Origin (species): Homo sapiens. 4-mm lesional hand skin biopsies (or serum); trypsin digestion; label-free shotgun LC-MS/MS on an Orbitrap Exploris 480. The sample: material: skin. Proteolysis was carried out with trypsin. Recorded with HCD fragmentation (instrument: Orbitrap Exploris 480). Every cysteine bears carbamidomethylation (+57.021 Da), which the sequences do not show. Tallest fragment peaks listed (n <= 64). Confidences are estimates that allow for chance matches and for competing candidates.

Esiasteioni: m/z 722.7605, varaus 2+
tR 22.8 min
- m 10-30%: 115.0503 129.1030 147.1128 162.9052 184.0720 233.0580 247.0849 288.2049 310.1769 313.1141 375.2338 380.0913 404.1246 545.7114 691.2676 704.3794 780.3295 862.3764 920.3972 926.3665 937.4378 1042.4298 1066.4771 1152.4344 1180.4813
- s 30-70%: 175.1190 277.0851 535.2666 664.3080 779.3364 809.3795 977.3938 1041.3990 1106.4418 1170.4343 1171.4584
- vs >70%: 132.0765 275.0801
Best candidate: NCEDM[Oxidation]DECSIR
Chance of being right: 99%
Next best: none close
Mods: oxidation on M5; Formula: C52H85N17O25S3; Share of listed intensity explained: 56%; Bonds covered: 9 of 10; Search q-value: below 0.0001; Organism: Homo sapiens; Neutral mass: 1443.506 Da; Residues the ladder does not order: N1-C2
Labelled peaks: 175.12 y1 +R, 288.20 y2 +I, 375.23 y3 +S, 535.27 y4 +C, 664.31 y5 +E, 779.34 y6 +D, 926.37 y7 +M[Oxidation], 1041.40 y8 +D, 1170.43 y9 +E, 275.08 b2 +NC, 404.12 b3 +E, 862.38 y7-CH4SO, 977.39 y8-CH4SO, 1106.44 y9-CH4SO, 1152.43 y9-H2O, 247.08 a2